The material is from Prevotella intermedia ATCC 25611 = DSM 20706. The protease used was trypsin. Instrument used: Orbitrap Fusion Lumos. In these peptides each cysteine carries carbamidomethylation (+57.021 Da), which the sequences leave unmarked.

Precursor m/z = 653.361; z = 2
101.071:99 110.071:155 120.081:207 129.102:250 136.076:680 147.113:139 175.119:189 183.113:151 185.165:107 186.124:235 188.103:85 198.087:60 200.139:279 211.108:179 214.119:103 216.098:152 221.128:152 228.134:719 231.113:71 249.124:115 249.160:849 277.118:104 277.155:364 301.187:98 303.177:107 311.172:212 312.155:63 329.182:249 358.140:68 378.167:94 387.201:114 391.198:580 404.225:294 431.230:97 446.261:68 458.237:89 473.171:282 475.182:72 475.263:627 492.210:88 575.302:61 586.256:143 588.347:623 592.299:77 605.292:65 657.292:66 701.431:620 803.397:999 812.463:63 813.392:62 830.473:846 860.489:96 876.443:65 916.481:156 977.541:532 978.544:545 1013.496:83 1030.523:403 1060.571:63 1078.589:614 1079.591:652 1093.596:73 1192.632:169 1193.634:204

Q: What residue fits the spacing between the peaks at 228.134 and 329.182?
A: The peaks are 101.048 apart, matching threonine (T) with residue mass 101.048.

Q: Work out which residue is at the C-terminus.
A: Arginine (R).

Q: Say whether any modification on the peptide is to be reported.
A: No, none.

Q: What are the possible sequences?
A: INTFELLATQR
Estimated probability: 99%
Competing matches: none close

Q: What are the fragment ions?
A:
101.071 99 immonium Q
110.071 155 none
120.081 207 immonium F
129.102 250 none
136.076 680 none
147.113 139 none
175.119 189 y1
183.113 151 none
185.165 107 none
186.124 235 none
188.103 85 internal NT-CO
198.087 60 internal NT-H2O
200.139 279 a2
211.108 179 b2-NH3
214.119 103 none
216.098 152 internal NT
221.128 152 internal TF-CO
228.134 719 b2
231.113 71 internal TF-H2O
249.124 115 internal TF
249.160 849 none
277.118 104 internal FE
277.155 364 none
301.187 98 a3
303.177 107 y2
311.172 212 b3-H2O
312.155 63 b3-NH3
329.182 249 b3
358.140 68 none
378.167 94 internal TFE
387.201 114 y3-NH3
391.198 580 none
404.225 294 y3
431.230 97 none
446.261 68 none
458.237 89 b4-H2O
473.171 282 none
475.182 72 none
475.263 627 y4
492.210 88 internal NTFE
575.302 61 none
586.256 143 none
588.347 623 y5
592.299 77 none
605.292 65 b5
657.292 66 none
701.431 620 y6
803.397 999 none
812.463 63 y7-H2O
813.392 62 none
830.473 846 y7
860.489 96 none
876.443 65 none
916.481 156 none
977.541 532 y8
978.544 545 y8 iso1
1013.496 83 none
1030.523 403 none
1060.571 63 y9-H2O
1078.589 614 y9
1079.591 652 y9 iso1
1093.596 73 none
1192.632 169 y10
1193.634 204 y10 iso1
Probably mixed in: YINLPMEDIAK [z=2] - y1 147.113 | b2 277.155 | b3 391.198 | y4 446.261 | y5 575.302 | y7 803.397 | y8 916.481 | y9 1030.523